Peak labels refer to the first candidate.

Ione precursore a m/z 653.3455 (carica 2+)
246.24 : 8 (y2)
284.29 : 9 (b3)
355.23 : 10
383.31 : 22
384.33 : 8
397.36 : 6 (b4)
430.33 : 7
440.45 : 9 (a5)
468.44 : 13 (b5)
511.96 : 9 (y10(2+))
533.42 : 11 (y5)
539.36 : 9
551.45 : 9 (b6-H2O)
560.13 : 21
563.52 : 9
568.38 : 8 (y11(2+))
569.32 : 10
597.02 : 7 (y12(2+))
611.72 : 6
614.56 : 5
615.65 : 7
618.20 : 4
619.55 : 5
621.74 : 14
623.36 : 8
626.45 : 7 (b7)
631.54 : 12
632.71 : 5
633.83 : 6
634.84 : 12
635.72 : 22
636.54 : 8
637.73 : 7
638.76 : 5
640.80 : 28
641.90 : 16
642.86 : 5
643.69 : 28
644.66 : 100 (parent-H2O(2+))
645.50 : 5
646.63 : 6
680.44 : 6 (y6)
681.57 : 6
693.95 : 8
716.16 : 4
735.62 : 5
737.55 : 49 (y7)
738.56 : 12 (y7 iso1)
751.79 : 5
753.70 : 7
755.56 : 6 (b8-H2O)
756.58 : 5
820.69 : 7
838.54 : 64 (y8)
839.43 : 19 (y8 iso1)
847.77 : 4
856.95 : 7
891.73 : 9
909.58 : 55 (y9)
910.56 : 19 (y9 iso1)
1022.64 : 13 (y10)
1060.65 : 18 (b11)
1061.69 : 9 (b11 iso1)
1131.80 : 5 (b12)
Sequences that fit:
#1 IGLLATGM(ox)TADAR (confidence 99%)
Modified residues: oxidation on M8
Molecular formula: C54H96N16O19S
Calculated mass: 1304.6758 Da
Explained intensity: 56%
Backbone bonds with an ion: 10 of 12
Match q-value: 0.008
Protein: Proteasome subunit alpha type (SELMODRAFT_272088, D8T290)
Organism: Selaginella moellendorffii
Cleavage: one end was not made by the enzyme
Residues the ladder does not order: T9-D11

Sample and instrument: Taxon: Selaginella moellendorffii. Sample details: run type: fraction series; material: green tissue; extract: native protein extract, size exclusion chromatography; fraction: SEC fraction 12. The digesting enzyme was trypsin. Instrument = Orbitrap Fusion Lumos. Fragment masses are of low resolution, good to about 0.5 m/z.